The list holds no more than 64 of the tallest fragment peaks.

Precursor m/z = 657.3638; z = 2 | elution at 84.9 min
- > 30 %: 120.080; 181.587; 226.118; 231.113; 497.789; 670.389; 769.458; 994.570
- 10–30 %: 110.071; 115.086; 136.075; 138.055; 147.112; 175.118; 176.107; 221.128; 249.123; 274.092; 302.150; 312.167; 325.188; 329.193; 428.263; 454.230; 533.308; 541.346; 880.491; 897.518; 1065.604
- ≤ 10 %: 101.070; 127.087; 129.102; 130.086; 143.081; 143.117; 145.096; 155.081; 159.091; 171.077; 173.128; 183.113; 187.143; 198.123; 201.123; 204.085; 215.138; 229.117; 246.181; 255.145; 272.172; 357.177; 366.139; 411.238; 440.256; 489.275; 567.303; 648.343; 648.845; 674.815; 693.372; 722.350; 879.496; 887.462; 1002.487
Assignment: FTAPQVELVGPR
Est. probability: 99%
Competing matches: nothing close
Modified residues: none; Explained intensity: 74%; Bonds covered: 10 of 11
Labelled peaks: 497.789 [y9^2+]; 994.570 [y9]; 231.113 [b2-H2O]; 120.080 [immonium F]; 769.458 [y7]; 226.118 [PQ internal]; 670.389 [y6]; 329.193 [y3]; 897.518 [y8]; 533.308 [y10^2+]; 541.346 [y5]; 302.150 [b3-H2O]; 1065.604 [y10]; 221.128 [a2]; 428.263 [y4]; 880.491 [y8-NH3]; 312.167 [y3-NH3]; 175.118 [y1]; 454.230 [PQVE internal]; 249.123 [b2]; 325.188 [PQV internal]; 489.275 [y9-NH3^2+]; 255.145 [y2-NH3]; 198.123 [PQ-CO internal]; 101.070 [immonium Q]; 272.172 [y2]; 648.845 [prec-NH3^2+]; 229.117 [VE internal]; 201.123 [VE-CO internal]; 357.177 [QVE internal]; 411.238 [y4-NH3]; 127.087 [GP-CO internal]; 155.081 [GP internal]; 440.256 [y8-H2O^2+]

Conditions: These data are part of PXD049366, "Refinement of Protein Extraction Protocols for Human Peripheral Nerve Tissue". The sample was prepared from Homo sapiens. Sample conditions: material: sural nerve tissue, fresh frozen; extract: RIPA buffer then 8 M urea, Bullet Blender; dose: 4700 µg tissue. Cleaved with trypsin. Note that the data were acquired on Orbitrap Eclipse with HCD fragmentation.